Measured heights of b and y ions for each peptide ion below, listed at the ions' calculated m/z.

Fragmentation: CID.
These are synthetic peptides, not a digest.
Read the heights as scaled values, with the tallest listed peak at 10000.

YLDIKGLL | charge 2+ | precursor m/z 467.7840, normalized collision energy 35
```text
277.155  3201 = b2
392.182  900 = b3
402.237  200 = b7++
430.302  500 = y4
505.266  200 = b4
543.386  800 = y5
658.413  10000 = y6
771.497  400 = y7
803.466  1100 = b7
```

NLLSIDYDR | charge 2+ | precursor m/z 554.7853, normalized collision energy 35
```text
228.134  2300 = b2
290.146  200 = y2
341.218  4600 = b3
428.250  1400 = b4
441.222  400 = y7++
453.209  600 = y3
497.764  300 = y8++
541.334  300 = b5
568.236  2300 = y4
656.361  400 = b6
681.320  2400 = y5
768.352  10000 = y6
881.436  8701 = y7
934.452  200 = b8
```

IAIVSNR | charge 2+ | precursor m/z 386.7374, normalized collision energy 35
```text
175.119  1000 = y1
185.128  4900 = b2
289.162  400 = y2
294.677  2900 = y5++
298.213  2200 = b3
330.195  200 = y6++
376.194  3301 = y3
397.281  800 = b4
475.262  5698 = y4
484.313  100 = b5
588.346  10000 = y5
659.383  1000 = y6
```

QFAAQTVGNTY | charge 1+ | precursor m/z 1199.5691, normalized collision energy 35
```text
347.171  270 = b3
418.208  1621 = b4
454.193  540 = y4
546.267  2974 = b5
553.262  2433 = y5
647.315  2703 = b6
654.309  5405 = y6
746.383  10000 = b7
782.368  4055 = y7
803.405  2162 = b8
853.405  2974 = y8
917.448  5405 = b9
924.442  1892 = y9
1018.495  8647 = b10
1071.510  540 = y10
```

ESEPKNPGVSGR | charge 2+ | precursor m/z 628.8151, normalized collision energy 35
```text
232.140  200 = y2
319.172  800 = y3
346.124  100 = b3
407.730  200 = y8++
418.241  200 = y4
456.257  10000 = y9++
475.262  300 = y5
520.778  300 = y10++
564.294  3601 = y11++
571.272  300 = b5
572.315  7798 = y6
685.315  600 = b6
686.358  4600 = y7
814.453  400 = y8
911.506  3601 = y9
938.458  200 = b9
```

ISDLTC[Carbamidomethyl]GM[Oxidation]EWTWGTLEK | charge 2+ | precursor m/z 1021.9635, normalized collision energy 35
```text
316.150  700 = b3
389.239  1500 = y3
429.234  500 = b4
490.287  1200 = y4
530.282  800 = b5
547.309  6499 = y5
677.311  200 = y11++
690.313  1000 = b6
733.388  8599 = y6
747.334  400 = b7
757.326  800 = y12++
807.850  3799 = y13++
834.436  10000 = y7
864.392  2900 = y14++
894.370  1300 = b8
921.906  3101 = y15++
965.422  1400 = y16++
1149.557  4500 = y9
1209.491  3101 = b10
1296.593  1700 = y10
1310.539  2100 = b11
1353.614  8599 = y11
1496.618  4399 = b12
1513.645  7002 = y12
1553.640  800 = b13
1614.693  5098 = y13
1654.688  900 = b14
1727.777  300 = y14
1767.772  600 = b15
1842.804  200 = y15
1896.814  1100 = b16
```

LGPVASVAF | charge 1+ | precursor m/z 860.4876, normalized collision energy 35
```text
268.166  555 = b3
367.234  555 = b4
438.271  2593 = b5
494.261  555 = y5
525.303  1296 = b6
624.372  8335 = b7
690.382  2593 = y7
695.409  10000 = b8
747.404  370 = y8
```

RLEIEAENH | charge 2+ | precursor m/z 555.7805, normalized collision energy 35
```text
156.077  200 = y1
235.603  1300 = y4++
270.192  2500 = b2
399.162  7202 = y3
421.188  300 = y7++
470.199  2700 = y4
477.730  300 = y8++
478.246  200 = b8++
512.319  1200 = b4
599.242  500 = y5
641.362  3601 = b5
712.399  2600 = b6
841.441  6602 = b7
954.453  400 = y8
955.484  10000 = b8
```

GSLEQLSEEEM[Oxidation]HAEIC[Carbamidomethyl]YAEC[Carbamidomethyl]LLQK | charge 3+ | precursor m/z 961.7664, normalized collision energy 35
```text
275.171  500 = y2
387.187  400 = b4
388.255  1801 = y3
395.710  400 = y6++
431.229  200 = y7++
501.340  900 = y4
512.760  400 = y8++
515.246  700 = b5
592.776  1200 = y9++
628.330  1300 = b6
649.318  1500 = y10++
661.370  3101 = y5
693.796  700 = b12++
713.839  100 = y11++
715.362  1200 = b7
729.314  700 = b13++
749.357  200 = y12++
790.413  5898 = y6
793.836  5801 = b14++
817.887  1100 = y13++
844.405  1100 = b8
850.378  7002 = b15++
861.450  6602 = y7
891.405  1400 = y14++
930.393  6899 = b16++
973.447  600 = b9
1011.925  3999 = b17++
1020.447  1801 = y16++
1024.513  6299 = y8
1047.443  2900 = b18++
1084.969  1100 = y17++
1102.490  1400 = b10
1111.964  2900 = b19++
1128.484  10000 = y18++
1184.544  9502 = y9
1191.980  1000 = b20++
1249.056  3799 = y20++
1249.525  5000 = b11
1297.628  3601 = y10
1305.064  7100 = b22++
1313.577  1400 = y21++
1369.093  7900 = b23++
1370.119  4900 = y22++
1426.671  1000 = y11
1457.621  400 = b13
1586.664  1300 = b14
1699.748  900 = b15
1859.779  100 = b16
```